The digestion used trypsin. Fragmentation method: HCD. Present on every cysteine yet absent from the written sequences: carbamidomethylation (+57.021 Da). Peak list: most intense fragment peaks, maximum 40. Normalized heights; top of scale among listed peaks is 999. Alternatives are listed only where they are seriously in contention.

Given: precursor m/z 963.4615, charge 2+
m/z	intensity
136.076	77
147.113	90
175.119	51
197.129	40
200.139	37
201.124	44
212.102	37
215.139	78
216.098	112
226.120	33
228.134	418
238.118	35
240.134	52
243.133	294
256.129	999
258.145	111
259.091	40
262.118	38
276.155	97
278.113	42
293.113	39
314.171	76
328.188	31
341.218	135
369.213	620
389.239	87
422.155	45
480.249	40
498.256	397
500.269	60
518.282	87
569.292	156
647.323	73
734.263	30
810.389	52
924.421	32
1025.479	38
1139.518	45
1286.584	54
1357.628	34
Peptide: (fo)-NILEAAFNTNYEEIEK
Chance of being right: 90%
Modifications: formylation on the N-terminus
Formula: C85H128N20O31
Calculated mass: 1924.9054 Da
Error: +1.6 ppm
Matched intensity: 93%
Cleavages seen: 14 of 15
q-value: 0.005
Stretches of unproven order: N1-I2
Ions assigned:
imm. Y: 136.076
y1: 147.113
int(LE-CO): 215.139
int(NT): 216.098
a2: 228.134
b2-H2O: 238.118
int(LE): 243.133
b2: 256.129
y2-H2O: 258.145
int(EE): 259.091
int(FN): 262.118
y2: 276.155
int(NY): 278.113
int(YE): 293.113
int(LEA): 314.171
a3: 341.218
b3: 369.213
y3: 389.239
int(YEE): 422.155
b4-H2O: 480.249
b4: 498.256
y4-H2O: 500.269
y4: 518.282
b5: 569.292
y5: 647.323
y6: 810.389
y7: 924.421
y8: 1025.479
y9: 1139.518
y10: 1286.584
y11: 1357.628